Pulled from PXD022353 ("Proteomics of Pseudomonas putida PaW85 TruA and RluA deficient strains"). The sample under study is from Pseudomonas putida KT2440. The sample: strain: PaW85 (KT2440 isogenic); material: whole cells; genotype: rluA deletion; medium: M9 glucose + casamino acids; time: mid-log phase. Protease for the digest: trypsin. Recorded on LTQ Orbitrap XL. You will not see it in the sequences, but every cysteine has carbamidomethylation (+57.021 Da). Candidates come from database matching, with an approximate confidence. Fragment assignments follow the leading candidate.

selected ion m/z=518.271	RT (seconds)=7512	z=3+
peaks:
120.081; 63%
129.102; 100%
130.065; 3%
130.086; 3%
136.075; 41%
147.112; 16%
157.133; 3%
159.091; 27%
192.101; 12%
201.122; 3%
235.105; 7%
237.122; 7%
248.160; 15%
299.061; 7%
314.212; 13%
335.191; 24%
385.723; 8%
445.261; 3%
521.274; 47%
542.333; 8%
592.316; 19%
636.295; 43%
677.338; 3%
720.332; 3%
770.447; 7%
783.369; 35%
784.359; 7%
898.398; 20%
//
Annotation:
129.102  y1-H2O+
120.081  immonium F
521.274  y4+
636.295  y5+
783.369  y6+
159.091  immonium W
335.191  y3+
898.398  y7+
147.112  y1+
248.160  y2+
385.723  b7++
542.333  b5+
770.447  b7+
130.086  y1-NH3+
677.338  y11++
Candidates, best first: {"AKKVDLDFDWSTK": 0.99}
Mods: none
Molecular formula: C71H109N17O22
Calculated mass: 1551.7933 Da
Intensity explained: 76%
Backbone bonds with an ion: 9 of 12
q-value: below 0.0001
Measured neutral mass: 1551.791 Da